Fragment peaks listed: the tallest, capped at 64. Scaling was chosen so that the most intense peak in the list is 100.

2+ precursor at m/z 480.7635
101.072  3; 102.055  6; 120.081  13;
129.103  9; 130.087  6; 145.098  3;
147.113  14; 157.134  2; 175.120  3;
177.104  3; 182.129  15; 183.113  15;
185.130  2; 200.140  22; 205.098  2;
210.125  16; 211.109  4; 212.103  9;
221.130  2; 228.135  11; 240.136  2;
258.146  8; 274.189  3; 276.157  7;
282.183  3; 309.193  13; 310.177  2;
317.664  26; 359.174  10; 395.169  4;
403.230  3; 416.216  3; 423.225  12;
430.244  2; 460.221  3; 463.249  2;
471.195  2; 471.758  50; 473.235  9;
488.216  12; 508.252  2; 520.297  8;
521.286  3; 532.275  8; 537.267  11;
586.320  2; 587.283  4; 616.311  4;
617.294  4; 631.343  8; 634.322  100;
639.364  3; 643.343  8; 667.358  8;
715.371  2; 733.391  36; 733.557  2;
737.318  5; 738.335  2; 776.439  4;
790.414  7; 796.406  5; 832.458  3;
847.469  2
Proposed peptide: QVVPNFEK
Certainty: 99%
PTMs: none | Formula: C44H69N11O13 | Matched intensity: 74% | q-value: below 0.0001 | Protein match: inorganic diphosphatase (ppaC, Q72BJ9) | Order not shown by the fragments: none
What each peak is: y1 147.11, y2 276.16, y3 423.23, y4 537.27, y5 634.32, y5^2 317.66, y6 733.39, y7 832.46, b2 228.14, y1-H2O 129.10, y1-NH3 130.09, y2-H2O 258.15, y5-H2O 616.31, y5-NH3 617.29, b2-H2O 210.13, b2-NH3 211.11, b3-H2O 309.19, b3-NH3 310.18, b6-H2O 667.36, b7-H2O 796.41, a1 101.07, a2 200.14, p-H2O^2 471.76, PN internal 212.10, PNF internal 359.17, PNFE internal 488.22, imm E 102.06, imm F 120.08
Likely co-fragmented peptide: AHDAINDAVEEVR/3 at m/z 480.24, with y1 175.12, y2 274.19, b4 395.17, y3 403.23, b5 508.25, y4 532.28, y5 631.34

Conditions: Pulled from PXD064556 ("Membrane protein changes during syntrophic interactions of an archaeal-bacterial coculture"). Species in the dataset: Nitratidesulfovibrio vulgaris str. Hildenborough and Methanococcus maripaludis S2. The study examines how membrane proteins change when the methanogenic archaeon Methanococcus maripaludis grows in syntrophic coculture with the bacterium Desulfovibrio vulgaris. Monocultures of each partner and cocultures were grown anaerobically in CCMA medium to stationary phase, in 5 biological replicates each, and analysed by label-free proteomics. Recorded for this sample: material: whole cells; medium: CCMA medium, anaerobic, 37 °C; time: stationary phase. Cleavage enzyme: trypsin. Acquisition details: instrument Orbitrap Exploris 480, fragmentation HCD.